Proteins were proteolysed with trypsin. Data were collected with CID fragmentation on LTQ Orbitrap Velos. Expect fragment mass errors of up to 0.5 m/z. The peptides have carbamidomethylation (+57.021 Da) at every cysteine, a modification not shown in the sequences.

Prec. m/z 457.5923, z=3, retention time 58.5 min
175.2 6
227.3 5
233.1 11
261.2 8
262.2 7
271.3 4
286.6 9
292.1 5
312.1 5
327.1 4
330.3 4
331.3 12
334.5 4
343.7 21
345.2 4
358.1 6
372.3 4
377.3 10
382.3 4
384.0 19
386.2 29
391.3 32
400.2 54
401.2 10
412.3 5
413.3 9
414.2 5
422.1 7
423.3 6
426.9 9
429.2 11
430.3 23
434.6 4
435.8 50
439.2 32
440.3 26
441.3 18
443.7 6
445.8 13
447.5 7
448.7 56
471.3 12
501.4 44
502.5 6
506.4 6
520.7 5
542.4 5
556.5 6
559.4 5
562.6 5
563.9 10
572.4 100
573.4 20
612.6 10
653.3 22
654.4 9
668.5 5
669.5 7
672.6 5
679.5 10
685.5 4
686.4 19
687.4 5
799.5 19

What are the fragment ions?
y(6) (572.4); b(7)++ (400.2); b(8)++ (435.8); y(5) (501.4); b(7)-H2O++ (391.3); y(4) (430.3); b(6)++ or y(7)++ (343.7); y(6) isotope (573.4); b(7) (799.5); b(6) (686.4); b(9)++ (471.3); y(3) (331.3); y(6)++ (286.6); b(8)-H2O++ (426.9); y(5) isotope (502.5); b(11)++ (556.5); b(6) isotope (687.4); y(7) (685.5); a(3) (345.2)

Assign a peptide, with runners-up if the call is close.
DTRPDTLAAVAIK, confident, 99%